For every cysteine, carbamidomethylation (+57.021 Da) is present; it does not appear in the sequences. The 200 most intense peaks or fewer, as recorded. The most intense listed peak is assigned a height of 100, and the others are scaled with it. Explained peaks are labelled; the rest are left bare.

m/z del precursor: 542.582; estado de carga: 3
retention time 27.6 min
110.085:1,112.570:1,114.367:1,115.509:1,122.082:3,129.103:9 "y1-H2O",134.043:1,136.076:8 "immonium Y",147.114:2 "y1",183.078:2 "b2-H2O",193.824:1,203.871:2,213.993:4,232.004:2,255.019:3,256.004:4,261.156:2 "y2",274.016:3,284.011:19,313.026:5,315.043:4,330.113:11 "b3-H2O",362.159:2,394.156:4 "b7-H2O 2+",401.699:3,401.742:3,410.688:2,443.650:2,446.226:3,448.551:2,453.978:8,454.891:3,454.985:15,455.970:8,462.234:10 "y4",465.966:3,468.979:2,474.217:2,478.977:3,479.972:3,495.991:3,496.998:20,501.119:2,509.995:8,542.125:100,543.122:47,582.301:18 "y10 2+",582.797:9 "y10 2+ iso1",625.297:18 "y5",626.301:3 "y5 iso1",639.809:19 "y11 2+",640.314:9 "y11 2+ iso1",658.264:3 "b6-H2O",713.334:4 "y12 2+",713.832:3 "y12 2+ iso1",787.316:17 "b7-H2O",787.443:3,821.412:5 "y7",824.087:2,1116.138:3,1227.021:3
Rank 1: EAM[Oxidation]DGREPVYNSNK
Confidence in the match: near certain, 99%
Alternative assignments: -
Theoretical neutral mass: 1624.7151 Da
Backbone bonds with an ion: 8 of 13
Source protein: Rho GTPase-activating protein 26 (ARHGAP26, Q9UNA1)
Protein positions: 362-375
Organism: Homo sapiens
Neutral mass: 1624.724 Da
Stretches of unproven order: E1-A2, G5-E7, P8-V9, N11-S12

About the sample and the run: Sample species: Homo sapiens. Fragmentation = HCD.